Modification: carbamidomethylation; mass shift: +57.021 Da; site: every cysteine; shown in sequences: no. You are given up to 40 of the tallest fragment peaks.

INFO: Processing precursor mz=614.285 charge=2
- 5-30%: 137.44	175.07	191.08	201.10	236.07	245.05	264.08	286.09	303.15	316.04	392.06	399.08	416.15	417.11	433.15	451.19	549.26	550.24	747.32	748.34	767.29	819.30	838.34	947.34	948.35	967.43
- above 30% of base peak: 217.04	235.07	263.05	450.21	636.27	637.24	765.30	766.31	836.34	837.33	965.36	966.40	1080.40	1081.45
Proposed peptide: FDEAESVFQR, near certain
Mods: none; Cleavages seen: 9 of 9; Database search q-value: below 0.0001; Protein match: Tetratricopeptide TPR_2 (Tery_0626, Q118K6); Taxon: Trichodesmium erythraeum; Residues whose order the peaks leave open: none
Labelled peaks: 175.07 y1, 235.07 a2, 245.05 b2-H2O, 263.05 b2, 286.09 y2-NH3, 303.15 y2, 392.06 b3, 433.15 y3-NH3, 450.21 y3, 549.26 y4, 550.24 y4 iso1, 636.27 y5, 637.24 y5 iso1, 747.32 y6-H2O, 765.30 y6, 819.30 y7-NH3, 836.34 y7, 947.34 y8-H2O, 965.36 y8, 1080.40 y9

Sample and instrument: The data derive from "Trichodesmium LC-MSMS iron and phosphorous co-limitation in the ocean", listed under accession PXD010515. The sample derives from Trichodesmium erythraeum IMS101. Sample conditions: strain: IMS101. The digesting enzyme was trypsin. Acquisition instrument: Orbitrap Fusion. MS2 resolution: low (0.5 m/z tolerance).